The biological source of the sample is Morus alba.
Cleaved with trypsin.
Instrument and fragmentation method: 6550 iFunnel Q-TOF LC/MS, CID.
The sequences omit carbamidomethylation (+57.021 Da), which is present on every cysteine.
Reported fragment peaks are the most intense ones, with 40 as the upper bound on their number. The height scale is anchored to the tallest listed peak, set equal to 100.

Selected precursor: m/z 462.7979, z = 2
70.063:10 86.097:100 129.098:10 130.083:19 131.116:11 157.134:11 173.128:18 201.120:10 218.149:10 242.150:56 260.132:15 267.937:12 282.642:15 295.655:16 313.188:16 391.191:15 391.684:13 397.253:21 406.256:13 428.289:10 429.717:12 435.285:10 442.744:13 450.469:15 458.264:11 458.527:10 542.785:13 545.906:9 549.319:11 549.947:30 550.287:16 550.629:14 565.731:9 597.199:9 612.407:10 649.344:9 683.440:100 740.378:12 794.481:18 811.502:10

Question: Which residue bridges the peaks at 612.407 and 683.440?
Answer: The step is 71.033; alanine (A) has residue mass 71.037 and matches it.

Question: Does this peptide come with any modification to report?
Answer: No, there is none to report.

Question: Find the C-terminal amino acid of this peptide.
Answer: Lysine (K).

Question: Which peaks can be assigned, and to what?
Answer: 683.440 y7; 86.097 immonium L/I; 242.150 b2; 794.481 y8-NH3; 313.188 b3; 406.256 y8^2; 612.407 y6; 811.502 y8; 70.063 immonium P; 201.120 y2-NH3; 428.289 y4; 218.149 y2

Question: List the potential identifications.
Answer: IQALAPIAK (0.98)

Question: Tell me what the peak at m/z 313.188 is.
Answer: Ion b3 is the peak at m/z 313.188: the first 3 residues (IQA), charge 1+.

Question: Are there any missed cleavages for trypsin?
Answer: No site was missed.